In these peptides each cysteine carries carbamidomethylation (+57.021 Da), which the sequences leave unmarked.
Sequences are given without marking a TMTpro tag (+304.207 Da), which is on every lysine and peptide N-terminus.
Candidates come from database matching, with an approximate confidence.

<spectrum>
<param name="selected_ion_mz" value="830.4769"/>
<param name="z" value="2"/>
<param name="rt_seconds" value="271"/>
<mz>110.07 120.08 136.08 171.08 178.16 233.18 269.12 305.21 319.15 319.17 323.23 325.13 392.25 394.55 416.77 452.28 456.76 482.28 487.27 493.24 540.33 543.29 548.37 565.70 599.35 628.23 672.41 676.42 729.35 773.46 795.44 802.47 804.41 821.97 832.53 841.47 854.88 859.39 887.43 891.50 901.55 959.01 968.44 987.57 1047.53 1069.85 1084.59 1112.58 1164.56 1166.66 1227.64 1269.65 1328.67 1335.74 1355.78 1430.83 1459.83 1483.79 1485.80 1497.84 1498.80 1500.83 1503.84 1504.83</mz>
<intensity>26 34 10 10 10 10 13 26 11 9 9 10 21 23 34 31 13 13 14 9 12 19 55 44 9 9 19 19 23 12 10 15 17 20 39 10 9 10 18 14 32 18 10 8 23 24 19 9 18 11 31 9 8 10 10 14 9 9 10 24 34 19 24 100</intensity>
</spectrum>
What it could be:
* FFGGDRGAPK: 90%
PTMs: only the fixed ones
Elemental formula: C64[13C]14H120N16[15N]4O19
Calculated monoisotopic mass: 1658.9390 Da
Precursor mass error: +0.2 ppm
Intensity explained: 22%
Backbone bonds with an ion: 4 of 9
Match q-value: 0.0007
Protein match: Myelin basic protein (MBP, P02686)
Protein's organism: Homo sapiens
Fragment assignments:
- y(2)+, 548.37
- y(5)+, 832.53
- imm. F, 120.08
- y(5)++, 416.77
- b(1)+, 452.28
- tag ion, 305.21
- parent-NH3++, 821.97
- b(2)+, 599.35
- b(8)+, 1112.58
- y(7)-NH3+, 987.57

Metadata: The specimen is from Homo sapiens. The sample: run type: fraction series; material: spinal cord tissue; extract: high-pH reversed-phase peptide fraction; fraction: 23. Protein cleavage by trypsin. Peptides were fragmented with HCD and the spectra were recorded on Orbitrap Astral.